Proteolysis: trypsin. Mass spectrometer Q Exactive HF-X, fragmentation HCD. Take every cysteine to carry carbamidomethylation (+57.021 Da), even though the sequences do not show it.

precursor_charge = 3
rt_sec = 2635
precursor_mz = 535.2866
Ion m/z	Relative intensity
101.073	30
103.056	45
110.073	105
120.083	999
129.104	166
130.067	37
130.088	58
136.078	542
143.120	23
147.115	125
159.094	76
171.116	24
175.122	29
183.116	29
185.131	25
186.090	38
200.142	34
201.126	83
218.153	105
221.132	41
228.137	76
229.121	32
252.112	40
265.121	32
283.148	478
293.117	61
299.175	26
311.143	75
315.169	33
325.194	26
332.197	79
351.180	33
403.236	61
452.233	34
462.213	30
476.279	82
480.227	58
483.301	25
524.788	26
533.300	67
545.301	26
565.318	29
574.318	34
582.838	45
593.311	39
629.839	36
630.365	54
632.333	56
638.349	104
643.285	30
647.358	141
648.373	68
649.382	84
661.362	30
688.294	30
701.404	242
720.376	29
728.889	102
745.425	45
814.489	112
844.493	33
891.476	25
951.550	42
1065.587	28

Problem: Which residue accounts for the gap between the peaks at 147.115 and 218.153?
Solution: The step is 71.038; alanine (A) has residue mass 71.037 and matches it.

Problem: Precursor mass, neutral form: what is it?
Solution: It is 1602.838 Da, since (m/z − 1.00728) × 3 gives that value.

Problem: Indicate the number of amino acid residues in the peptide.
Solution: 14 amino acid residues.

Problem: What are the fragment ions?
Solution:
y1 +K: 147.115
y2 +A: 218.153
y3 +N: 332.197
y4 +A: 403.236
y6 +NL: 630.365
y7 +A: 701.404
y8 +I: 814.489
y9 +H: 951.550
y9^2+: 476.279
y10 +N: 1065.587
y10^2+: 533.300
y11^2+ +V: 582.838
y12^2+ +E: 647.358
y13^2+ +Y: 728.889
b2 +FY: 311.143
b7^2+: 452.233
y1-H2O: 129.104
y1-NH3: 130.088
y2-H2O: 200.142
y2-NH3: 201.126
y3-NH3: 315.169
y10-NH3^2+: 524.788
y11-NH3^2+: 574.318
y12-H2O^2+: 638.349
y13-NH3^2+: 720.376
a2: 283.148
int IA: 185.131
int AN: 186.090
int NL: 228.137
int EV: 229.121
int NH: 252.112
int YE-CO: 265.121
int YE: 293.117
int IAN: 299.175
int VNH: 351.180
int EVNH: 480.227
immonium H: 110.073
immonium F: 120.083
immonium Y: 136.078

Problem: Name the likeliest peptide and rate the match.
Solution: FYEVNHIANLANAK, probability 99%

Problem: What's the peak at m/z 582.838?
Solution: The peak at m/z 582.838 is assigned to y11^2+, which represents the last 11 residues (VNHIANLANAK), charge 2+.

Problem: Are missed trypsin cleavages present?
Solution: No, none.